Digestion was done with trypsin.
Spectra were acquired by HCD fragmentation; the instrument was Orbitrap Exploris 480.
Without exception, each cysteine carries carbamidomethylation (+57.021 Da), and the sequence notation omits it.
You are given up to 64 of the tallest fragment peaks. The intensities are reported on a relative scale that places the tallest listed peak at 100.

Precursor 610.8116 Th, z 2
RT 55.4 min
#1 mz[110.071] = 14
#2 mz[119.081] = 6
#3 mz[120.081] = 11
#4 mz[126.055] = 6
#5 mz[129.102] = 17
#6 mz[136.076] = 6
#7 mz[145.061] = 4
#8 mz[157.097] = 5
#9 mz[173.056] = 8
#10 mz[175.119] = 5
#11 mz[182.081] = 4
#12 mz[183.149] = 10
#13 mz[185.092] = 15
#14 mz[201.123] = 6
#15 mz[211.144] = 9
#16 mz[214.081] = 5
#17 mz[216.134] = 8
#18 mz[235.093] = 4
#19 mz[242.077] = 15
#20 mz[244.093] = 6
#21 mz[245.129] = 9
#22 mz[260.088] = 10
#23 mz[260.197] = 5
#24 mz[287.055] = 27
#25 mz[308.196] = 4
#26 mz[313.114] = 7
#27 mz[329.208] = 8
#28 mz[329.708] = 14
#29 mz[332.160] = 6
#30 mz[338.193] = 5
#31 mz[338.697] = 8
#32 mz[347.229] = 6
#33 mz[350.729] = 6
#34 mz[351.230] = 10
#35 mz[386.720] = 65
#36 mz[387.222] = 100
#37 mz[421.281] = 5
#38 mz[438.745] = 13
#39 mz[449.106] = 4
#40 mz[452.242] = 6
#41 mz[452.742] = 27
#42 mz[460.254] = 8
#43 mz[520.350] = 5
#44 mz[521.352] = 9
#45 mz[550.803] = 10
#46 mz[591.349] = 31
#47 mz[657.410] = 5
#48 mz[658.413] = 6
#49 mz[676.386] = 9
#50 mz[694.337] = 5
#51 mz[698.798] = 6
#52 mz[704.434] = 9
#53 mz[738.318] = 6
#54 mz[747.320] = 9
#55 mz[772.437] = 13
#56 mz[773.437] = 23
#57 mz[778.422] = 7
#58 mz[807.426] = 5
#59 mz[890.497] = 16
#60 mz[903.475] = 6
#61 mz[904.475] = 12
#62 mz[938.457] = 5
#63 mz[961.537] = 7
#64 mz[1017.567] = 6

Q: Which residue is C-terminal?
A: Leucine or isoleucine, written L/I.

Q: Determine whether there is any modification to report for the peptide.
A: None.

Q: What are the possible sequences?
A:
* DGSAGELPFSKL - secure

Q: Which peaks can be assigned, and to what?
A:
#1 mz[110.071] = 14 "?"
#2 mz[119.081] = 6 "?"
#3 mz[120.081] = 11 "imm. F"
#4 mz[126.055] = 6 "?"
#5 mz[129.102] = 17 "?"
#6 mz[136.076] = 6 "?"
#7 mz[145.061] = 4 "a2"
#8 mz[157.097] = 5 "?"
#9 mz[173.056] = 8 "b2"
#10 mz[175.119] = 5 "?"
#11 mz[182.081] = 4 "?"
#12 mz[183.149] = 10 "?"
#13 mz[185.092] = 15 "?"
#14 mz[201.123] = 6 "?"
#15 mz[211.144] = 9 "?"
#16 mz[214.081] = 5 "?"
#17 mz[216.134] = 8 "?"
#18 mz[235.093] = 4 "?"
#19 mz[242.077] = 15 "b3-H2O"
#20 mz[244.093] = 6 "?"
#21 mz[245.129] = 9 "?"
#22 mz[260.088] = 10 "b3"
#23 mz[260.197] = 5 "y2"
#24 mz[287.055] = 27 "?"
#25 mz[308.196] = 4 "?"
#26 mz[313.114] = 7 "b4-H2O"
#27 mz[329.208] = 8 "?"
#28 mz[329.708] = 14 "?"
#29 mz[332.160] = 6 "?"
#30 mz[338.193] = 5 "?"
#31 mz[338.697] = 8 "?"
#32 mz[347.229] = 6 "y3"
#33 mz[350.729] = 6 "?"
#34 mz[351.230] = 10 "?"
#35 mz[386.720] = 65 "?"
#36 mz[387.222] = 100 "?"
#37 mz[421.281] = 5 "?"
#38 mz[438.745] = 13 "?"
#39 mz[449.106] = 4 "?"
#40 mz[452.242] = 6 "?"
#41 mz[452.742] = 27 "?"
#42 mz[460.254] = 8 "?"
#43 mz[520.350] = 5 "?"
#44 mz[521.352] = 9 "?"
#45 mz[550.803] = 10 "?"
#46 mz[591.349] = 31 "y5"
#47 mz[657.410] = 5 "?"
#48 mz[658.413] = 6 "?"
#49 mz[676.386] = 9 "?"
#50 mz[694.337] = 5 "?"
#51 mz[698.798] = 6 "?"
#52 mz[704.434] = 9 "y6"
#53 mz[738.318] = 6 "?"
#54 mz[747.320] = 9 "?"
#55 mz[772.437] = 13 "?"
#56 mz[773.437] = 23 "?"
#57 mz[778.422] = 7 "?"
#58 mz[807.426] = 5 "?"
#59 mz[890.497] = 16 "y8"
#60 mz[903.475] = 6 "?"
#61 mz[904.475] = 12 "?"
#62 mz[938.457] = 5 "?"
#63 mz[961.537] = 7 "y9"
#64 mz[1017.567] = 6 "?"

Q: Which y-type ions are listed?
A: y2, y3, y5, y6, y8 and y9.

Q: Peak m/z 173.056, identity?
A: m/z 173.056, ion b2, the first 2 residues (DG), charge 1+.

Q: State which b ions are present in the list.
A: b2 and b3.

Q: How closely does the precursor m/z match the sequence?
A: From the calculated m/z, 610.8115, an error of +0.1 ppm follows.